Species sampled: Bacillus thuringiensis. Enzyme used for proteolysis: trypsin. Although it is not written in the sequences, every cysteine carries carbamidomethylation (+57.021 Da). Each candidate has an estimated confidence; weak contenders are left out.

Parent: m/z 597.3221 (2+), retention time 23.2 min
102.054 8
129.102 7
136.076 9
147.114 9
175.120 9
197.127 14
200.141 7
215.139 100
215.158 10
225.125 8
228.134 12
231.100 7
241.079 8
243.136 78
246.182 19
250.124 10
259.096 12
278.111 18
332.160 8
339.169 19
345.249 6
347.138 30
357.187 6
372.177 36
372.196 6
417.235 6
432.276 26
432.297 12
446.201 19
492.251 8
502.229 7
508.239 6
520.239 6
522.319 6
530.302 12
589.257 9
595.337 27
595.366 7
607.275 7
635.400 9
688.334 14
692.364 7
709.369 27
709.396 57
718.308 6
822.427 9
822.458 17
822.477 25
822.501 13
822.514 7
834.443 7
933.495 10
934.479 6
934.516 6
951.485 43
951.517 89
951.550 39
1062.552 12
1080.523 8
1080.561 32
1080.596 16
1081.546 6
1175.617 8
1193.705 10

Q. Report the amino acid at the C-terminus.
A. K = lysine.

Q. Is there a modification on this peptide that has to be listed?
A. Modifications to report: none.

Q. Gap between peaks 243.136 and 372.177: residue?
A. The residue matching the gap of 129.041 is glutamate (E), residue mass 129.043.

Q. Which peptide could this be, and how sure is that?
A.
1. LEEINYSVVK: 99%

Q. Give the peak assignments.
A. 102.054: Imm-E; 129.102: y1-H2O; 136.076: Imm-Y; 147.114: y1; 200.141: internal IN-CO; 215.139: a2; 225.125: b2-H2O; 228.134: internal IN; 243.136: b2; 246.182: y2; 345.249: y3; 372.177: b3; 432.276: y4; 520.239: internal EINY; 595.337: y5; 692.364: y6-NH3; 709.396: y6; 822.477: y7; 933.495: y8-H2O; 934.479: y8-NH3; 951.517: y8; 1062.552: y9-H2O; 1080.561: y9

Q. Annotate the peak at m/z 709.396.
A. Ion: y6. m/z: 709.396. Corresponds to the last 6 residues (NYSVVK), charge 1+.